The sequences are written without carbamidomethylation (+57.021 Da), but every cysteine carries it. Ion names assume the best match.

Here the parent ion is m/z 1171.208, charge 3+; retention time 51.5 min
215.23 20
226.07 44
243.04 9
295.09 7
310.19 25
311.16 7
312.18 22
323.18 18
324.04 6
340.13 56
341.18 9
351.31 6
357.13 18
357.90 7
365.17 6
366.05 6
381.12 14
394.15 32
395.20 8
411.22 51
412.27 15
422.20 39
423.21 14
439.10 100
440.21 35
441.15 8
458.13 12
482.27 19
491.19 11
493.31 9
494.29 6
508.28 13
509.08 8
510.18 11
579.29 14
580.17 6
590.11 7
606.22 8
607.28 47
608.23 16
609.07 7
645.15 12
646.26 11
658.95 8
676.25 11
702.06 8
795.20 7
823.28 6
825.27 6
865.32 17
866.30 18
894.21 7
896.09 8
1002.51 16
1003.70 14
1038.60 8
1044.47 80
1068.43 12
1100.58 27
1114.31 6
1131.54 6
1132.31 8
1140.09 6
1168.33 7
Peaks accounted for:
310.19: y2
381.12: y3
482.27: y4
645.15: y5
323.18: y5++
865.32: y7
1002.51: y8
1131.54: y9
1168.33: y19++
215.23: b2
312.18: b3
411.22: b9++
365.17: b4-H2O
1100.58: b21-H2O++
Peptide candidates:
* TLPAPGANVPQMTFAFASCQQYEHGYYTAYK (0.90)
PTMs: only the fixed ones | Chemical formula: C160H227N39O47S2 | Monoisotopic mass: 3510.6013 Da | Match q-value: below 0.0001 | Source protein: Alkaline phosphatase D (phoD, P42251) | Position in protein: 162-192 | Observed mass: 3510.602 Da

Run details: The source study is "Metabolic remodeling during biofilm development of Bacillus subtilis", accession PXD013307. Sampled organism(s): Bacillus subtilis subsp. subtilis NCIB 3610 = ATCC 6051 = DSM 10. Recorded for this sample: strain: NCIB 3610; material: pellicle biofilm cells; time: 28 h. Proteolysis was carried out with trypsin. Peptides were fragmented with HCD. Fragment masses are of low resolution, good to about 0.5 m/z.